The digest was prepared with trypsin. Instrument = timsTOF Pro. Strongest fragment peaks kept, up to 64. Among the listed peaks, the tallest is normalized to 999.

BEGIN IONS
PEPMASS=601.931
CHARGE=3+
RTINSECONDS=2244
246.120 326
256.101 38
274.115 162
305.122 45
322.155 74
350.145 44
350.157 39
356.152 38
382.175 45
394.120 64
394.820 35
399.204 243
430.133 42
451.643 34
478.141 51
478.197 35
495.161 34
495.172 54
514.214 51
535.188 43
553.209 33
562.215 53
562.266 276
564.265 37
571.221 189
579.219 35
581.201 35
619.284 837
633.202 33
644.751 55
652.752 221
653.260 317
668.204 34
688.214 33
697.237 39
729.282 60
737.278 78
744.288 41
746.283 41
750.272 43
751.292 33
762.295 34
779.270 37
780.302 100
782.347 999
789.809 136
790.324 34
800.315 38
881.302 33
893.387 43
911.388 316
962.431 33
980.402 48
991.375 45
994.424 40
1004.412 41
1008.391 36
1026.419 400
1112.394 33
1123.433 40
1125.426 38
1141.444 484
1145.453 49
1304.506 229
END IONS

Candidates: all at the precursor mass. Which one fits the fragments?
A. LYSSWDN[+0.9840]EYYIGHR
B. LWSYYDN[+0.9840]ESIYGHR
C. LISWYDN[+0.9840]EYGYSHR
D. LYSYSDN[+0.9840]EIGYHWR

C, peptide LISWYDN[+0.9840]EYGYSHR.

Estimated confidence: 0.99
Assigned peaks: 399.204 [y(3)], 562.266 [y(4)], 619.284 [y(5)], 782.347 [y(6)], 911.388 [y(7)], 1026.419 [y(8)], 1141.444 [y(9)], 571.221 [y(9)²⁺], 1304.506 [y(10)], 652.752 [y(10)²⁺], 893.387 [b(7)], 382.175 [y(3)-NH3], 1008.391 [y(8)-H2O], 1123.433 [y(9)-H2O], 562.215 [y(9)-H2O²⁺], 737.278 [y(11)-NH3²⁺], 780.302 [y(12)-H2O²⁺], 1004.412 [b(8)-H2O], 246.120 [int SW-CO], 274.115 [int SW], 350.145 [int WY], 394.120 [int YDN[+0.9840]]